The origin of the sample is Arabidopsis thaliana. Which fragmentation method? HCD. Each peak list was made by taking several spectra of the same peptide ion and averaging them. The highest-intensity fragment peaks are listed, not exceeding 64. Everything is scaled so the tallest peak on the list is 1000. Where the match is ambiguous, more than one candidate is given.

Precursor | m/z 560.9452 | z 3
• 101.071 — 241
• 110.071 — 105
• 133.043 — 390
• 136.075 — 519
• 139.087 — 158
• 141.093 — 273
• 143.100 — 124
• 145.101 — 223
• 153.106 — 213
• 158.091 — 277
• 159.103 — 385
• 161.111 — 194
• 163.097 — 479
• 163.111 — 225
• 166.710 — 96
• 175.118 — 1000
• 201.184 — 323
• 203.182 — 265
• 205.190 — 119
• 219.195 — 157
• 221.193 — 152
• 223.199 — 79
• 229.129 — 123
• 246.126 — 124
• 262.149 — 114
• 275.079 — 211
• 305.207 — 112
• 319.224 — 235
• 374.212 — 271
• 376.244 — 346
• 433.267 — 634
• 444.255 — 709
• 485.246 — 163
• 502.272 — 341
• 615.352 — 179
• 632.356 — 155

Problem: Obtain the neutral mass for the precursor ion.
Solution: With 1.00728 as the proton mass, (m/z − 1.00728) × 3 = 1679.814 Da.

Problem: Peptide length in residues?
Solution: 12 amino acid residues.

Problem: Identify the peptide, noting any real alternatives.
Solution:
* [+304.2054]-QQAC[+57.0215]NC[+57.0215]IQGAAR | almost certain, 99%

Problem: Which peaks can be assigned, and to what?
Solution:
- imm(Q), 101.071
- imm(C(cam)), 133.043
- y1-NH3, 158.091
- y3(2+), 159.103
- y1, 175.118
- y2-NH3, 229.129
- cleaved tag, 305.207
- y4, 374.212
- b1, 433.267
- y5-NH3, 485.246
- y5, 502.272
- y6, 615.352
- b3, 632.356

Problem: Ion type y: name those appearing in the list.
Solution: y1, y3, y4, y5 and y6.

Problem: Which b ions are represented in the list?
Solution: b1 and b3.

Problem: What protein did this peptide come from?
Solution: Non-specific lipid-transfer protein 1 (LTP1, Q42589), residues 71 to 82.